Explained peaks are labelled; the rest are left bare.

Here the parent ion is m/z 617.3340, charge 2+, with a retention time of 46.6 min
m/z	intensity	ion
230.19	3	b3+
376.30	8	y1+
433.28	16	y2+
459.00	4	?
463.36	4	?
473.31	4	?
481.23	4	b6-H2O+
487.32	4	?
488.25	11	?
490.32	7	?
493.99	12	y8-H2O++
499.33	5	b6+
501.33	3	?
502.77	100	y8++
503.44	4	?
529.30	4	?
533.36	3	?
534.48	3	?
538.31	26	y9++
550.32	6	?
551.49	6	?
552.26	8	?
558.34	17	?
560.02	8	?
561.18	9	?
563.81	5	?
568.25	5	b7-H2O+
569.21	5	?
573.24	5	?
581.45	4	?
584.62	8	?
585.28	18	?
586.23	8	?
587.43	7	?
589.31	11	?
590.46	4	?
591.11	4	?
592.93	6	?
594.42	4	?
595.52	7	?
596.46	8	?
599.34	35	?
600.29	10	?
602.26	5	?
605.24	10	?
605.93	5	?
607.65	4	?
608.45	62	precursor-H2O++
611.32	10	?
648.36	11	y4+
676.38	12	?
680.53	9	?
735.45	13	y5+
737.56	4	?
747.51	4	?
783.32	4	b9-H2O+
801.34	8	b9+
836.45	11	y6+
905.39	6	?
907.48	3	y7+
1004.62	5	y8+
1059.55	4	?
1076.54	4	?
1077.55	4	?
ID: ASAPATSSQGK(tmt)
P(correct): 0.99
Other contenders: none found
Mods: a TMT 6/10/11-plex tag on K11
Calculated monoisotopic mass: 1232.6564 Da
Error: -2.4 ppm
Bond coverage: 8 of 10
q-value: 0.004
Measured neutral mass: 1232.653 Da
Stretches of unproven order: A1-S2, S8-Q9

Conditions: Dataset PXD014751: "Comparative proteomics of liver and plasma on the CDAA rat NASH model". Origin (species): Rattus norvegicus. Conditions of this sample: strain: Han Wistar (RjHan:WI); time: 12 weeks on diet; diet: CDAA and CSAA animals mixed in one TMT plex. The protease here was trypsin. Peptides were fragmented with CID and the spectra were recorded on Orbitrap Fusion Lumos. Fragment m/z values are accurate only to about 0.5.